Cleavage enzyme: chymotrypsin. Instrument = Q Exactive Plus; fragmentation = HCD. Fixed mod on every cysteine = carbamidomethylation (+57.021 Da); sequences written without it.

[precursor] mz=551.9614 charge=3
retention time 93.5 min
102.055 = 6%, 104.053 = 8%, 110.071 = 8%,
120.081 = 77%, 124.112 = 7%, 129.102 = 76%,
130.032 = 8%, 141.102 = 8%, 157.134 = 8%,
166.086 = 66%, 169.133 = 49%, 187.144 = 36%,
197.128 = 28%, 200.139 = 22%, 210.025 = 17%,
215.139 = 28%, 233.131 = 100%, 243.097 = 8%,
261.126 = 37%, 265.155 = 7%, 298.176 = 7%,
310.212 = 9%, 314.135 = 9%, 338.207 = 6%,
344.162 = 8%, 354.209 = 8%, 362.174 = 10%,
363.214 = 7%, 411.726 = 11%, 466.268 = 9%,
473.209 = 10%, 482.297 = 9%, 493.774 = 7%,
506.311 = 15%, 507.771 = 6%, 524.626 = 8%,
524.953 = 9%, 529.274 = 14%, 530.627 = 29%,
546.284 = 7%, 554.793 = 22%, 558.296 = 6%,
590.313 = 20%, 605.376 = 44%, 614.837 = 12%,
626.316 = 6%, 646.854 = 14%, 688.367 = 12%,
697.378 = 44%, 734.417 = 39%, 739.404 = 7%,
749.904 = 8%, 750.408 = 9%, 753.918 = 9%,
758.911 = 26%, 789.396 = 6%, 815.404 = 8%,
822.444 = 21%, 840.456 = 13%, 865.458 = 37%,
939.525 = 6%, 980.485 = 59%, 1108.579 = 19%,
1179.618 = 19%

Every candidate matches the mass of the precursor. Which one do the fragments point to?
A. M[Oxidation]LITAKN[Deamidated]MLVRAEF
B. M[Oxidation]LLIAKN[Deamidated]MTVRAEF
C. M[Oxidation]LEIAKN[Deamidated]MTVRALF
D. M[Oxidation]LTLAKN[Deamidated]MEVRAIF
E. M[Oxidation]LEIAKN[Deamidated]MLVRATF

Option D.

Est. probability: 99%
What each peak is:
E immonium 102.055
M immonium 104.053
F immonium 120.081
y1 166.086
internal LT-CO 187.144
b2-CH4SO 197.128
internal AK 200.139
internal LT 215.139
a2 233.131
b2 261.126
b3-CH4SO 298.176
b3-H2O 344.162
b3 362.174
b5-CH4SO 482.297
y4 506.311
precursor-CH4SO^3+ 530.627
precursor-NH3^3+ 546.284
y9^2+ 554.793
y10^2+ 590.313
y5 605.376
y11^2+ 646.854
y12^2+ 697.378
y6 734.417
y13^2+ 753.918
y7 865.458
y8 980.485
y9 1108.579
y10 1179.618